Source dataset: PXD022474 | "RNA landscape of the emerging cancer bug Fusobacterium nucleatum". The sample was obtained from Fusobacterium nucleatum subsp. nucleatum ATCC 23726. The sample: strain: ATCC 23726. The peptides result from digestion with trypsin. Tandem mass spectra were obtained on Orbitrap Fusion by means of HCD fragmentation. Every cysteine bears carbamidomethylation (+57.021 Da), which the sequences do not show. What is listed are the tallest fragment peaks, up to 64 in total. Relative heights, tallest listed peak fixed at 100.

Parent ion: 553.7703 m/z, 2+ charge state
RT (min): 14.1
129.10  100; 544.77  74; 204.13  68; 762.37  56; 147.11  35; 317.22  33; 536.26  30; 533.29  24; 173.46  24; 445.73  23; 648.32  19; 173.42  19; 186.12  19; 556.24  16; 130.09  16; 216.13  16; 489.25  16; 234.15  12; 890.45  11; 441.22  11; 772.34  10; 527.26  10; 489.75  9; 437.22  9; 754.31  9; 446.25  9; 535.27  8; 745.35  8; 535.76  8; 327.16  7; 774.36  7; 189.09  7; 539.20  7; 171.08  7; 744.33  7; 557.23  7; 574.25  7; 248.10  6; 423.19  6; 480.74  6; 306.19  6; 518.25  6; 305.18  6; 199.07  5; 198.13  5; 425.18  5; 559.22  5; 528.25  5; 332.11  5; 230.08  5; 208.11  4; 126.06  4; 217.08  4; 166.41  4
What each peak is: 147.11 = y1 +K, 204.13 = y2 +G, 317.22 = y3 +L, 446.25 = y4 +E, 533.29 = y5 +S, 648.32 = y6 +D, 762.37 = y7 +N, 890.45 = y8 +K, 445.73 = y8^2, 489.25 = y9^2 +S, 217.08 = b2 +ES, 574.25 = b5 +KND, 129.10 = y1-18, 130.09 = y1-17, 186.12 = y2-18, 745.35 = y7-17, 437.22 = y8-17^2, 480.74 = y9-17^2, 199.07 = b2-18, 327.16 = b3-18, 441.22 = b4-18, 556.24 = b5-18, 189.09 = a2, 544.77 = parent-18^2, 216.13 = internal SK, 332.11 = internal DSE
Peptide matches:
1. ESKNDSELGK (confidence 99%)
Modifications: none; Molecular formula: C44H75N13O20; Calculated mass: 1105.5251 Da; Precursor mass error: +0.8 ppm; Matched intensity: 71%; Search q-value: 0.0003; Protein match: Phosphoglycerate kinase (pgk, Q8RFN7); Protein positions: 127-136; Organism: Fusobacterium nucleatum; Precursor neutral mass: 1105.526 Da